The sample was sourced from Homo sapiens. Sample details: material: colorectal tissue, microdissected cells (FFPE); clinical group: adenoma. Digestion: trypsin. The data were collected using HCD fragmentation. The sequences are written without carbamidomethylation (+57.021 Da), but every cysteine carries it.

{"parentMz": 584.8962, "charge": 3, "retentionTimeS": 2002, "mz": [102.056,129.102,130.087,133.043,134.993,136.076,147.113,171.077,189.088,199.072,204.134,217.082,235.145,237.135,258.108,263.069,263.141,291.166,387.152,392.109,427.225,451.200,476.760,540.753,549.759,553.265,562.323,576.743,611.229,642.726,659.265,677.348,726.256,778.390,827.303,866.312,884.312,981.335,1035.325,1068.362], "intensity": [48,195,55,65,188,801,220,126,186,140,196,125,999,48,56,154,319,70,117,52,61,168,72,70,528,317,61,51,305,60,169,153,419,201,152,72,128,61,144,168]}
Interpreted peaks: 147.11 = y1, 204.13 = y2, 291.17 = y3, 451.20 = y4, 611.23 = y5, 726.26 = y6, 827.30 = y7, 884.31 = y8, 263.14 = b2, 129.10 = y1-H2O, 130.09 = y1-NH3, 866.31 = y8-H2O, 981.34 = y9-H2O, 1068.36 = y10-H2O, 642.73 = y12-H2O^2+, 235.15 = a2, 171.08 = internal ST-H2O, 189.09 = internal ST, 199.07 = internal SE-H2O, 217.08 = internal SE, 102.06 = E immonium, 133.04 = C(cam) immonium, 136.08 = Y immonium
Putative peptide: YVSTSESDGTDCCSGK
Estimated probability: 0.99
Mods: only the fixed ones
Molecular formula: C67H105N19O32S2
Calculated mass: 1751.6614 Da
Backbone bonds with an ion: 9 of 15
Source protein: cGMP-inhibited 3',5'-cyclic phosphodiesterase 3B (PDE3B, Q13370)
Protein positions: 586-601
Protein's organism: Homo sapiens
Residues the ladder does not order: Y1-V2, S3-D8